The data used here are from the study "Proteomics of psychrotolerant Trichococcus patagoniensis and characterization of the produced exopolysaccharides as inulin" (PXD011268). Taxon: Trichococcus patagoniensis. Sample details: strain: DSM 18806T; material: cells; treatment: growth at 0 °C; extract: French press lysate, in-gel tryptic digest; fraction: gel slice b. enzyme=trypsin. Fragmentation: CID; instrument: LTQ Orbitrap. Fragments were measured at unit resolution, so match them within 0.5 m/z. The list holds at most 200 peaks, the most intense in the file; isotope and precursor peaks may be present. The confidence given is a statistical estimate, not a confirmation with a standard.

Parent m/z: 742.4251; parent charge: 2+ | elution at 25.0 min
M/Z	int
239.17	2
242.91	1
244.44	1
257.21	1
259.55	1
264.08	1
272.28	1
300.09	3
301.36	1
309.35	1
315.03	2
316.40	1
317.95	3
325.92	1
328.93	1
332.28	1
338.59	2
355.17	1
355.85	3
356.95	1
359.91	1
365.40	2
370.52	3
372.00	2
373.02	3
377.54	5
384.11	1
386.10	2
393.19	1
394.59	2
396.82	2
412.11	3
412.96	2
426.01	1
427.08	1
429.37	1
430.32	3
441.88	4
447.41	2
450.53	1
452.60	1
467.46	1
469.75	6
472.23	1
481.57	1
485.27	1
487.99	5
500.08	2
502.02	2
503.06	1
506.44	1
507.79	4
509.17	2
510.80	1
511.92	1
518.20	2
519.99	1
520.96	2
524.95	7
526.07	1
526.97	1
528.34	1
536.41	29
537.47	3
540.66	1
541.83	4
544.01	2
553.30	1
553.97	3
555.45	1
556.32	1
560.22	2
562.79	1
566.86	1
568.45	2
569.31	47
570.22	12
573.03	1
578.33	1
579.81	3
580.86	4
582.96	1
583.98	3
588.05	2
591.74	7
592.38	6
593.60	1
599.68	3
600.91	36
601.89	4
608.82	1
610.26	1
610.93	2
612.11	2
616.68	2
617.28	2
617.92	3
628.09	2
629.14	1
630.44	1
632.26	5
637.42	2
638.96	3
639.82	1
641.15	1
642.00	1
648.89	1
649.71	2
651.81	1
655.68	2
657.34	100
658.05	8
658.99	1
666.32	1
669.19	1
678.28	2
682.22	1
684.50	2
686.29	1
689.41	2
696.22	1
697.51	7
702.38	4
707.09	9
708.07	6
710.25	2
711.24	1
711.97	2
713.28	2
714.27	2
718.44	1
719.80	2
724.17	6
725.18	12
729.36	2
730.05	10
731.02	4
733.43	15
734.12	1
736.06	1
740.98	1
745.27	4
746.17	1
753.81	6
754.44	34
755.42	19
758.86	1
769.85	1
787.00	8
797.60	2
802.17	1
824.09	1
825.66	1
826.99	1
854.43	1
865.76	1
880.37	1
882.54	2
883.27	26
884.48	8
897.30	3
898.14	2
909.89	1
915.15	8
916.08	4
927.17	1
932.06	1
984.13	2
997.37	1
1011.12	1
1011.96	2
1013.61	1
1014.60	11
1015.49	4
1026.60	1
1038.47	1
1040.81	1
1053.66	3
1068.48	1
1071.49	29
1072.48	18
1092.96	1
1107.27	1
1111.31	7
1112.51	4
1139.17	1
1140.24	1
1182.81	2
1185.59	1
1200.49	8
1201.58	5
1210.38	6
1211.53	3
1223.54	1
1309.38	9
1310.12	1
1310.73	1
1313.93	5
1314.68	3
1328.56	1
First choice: AVLEGMEGKPVVVR [confident]
Modified residues: none
Chemical formula: C65H114N18O19S
Intensity explained: 57%
Bonds covered: 12 of 13
Taxon: Trichococcus patagoniensis
Precursor neutral mass: 1482.836 Da
Peak identities: y(12)^2 at 657.34; y(5) at 569.31; b(6) or y(11)^2 at 600.91; y(7) at 754.44; y(10)^2 at 536.41; y(10) at 1071.49; y(8) at 883.27; y(7) 13C at 755.42; y(10) 13C at 1072.48; precursor-H2O^2 at 733.43; y(5) 13C at 570.22; y(9) at 1014.60; b(7) at 730.05; b(13) at 1309.38; y(13)^2 at 707.09; y(11) at 1200.49; b(9) at 915.15; b(8) at 787.00; b(11) at 1111.31; b(12) at 1210.38; y(11) 13C at 1201.58; b(9) 13C at 916.08; y(9) 13C at 1015.49; b(7) 13C at 731.02; b(12) 13C at 1211.53; b(9)-H2O at 897.30; y(3) at 373.02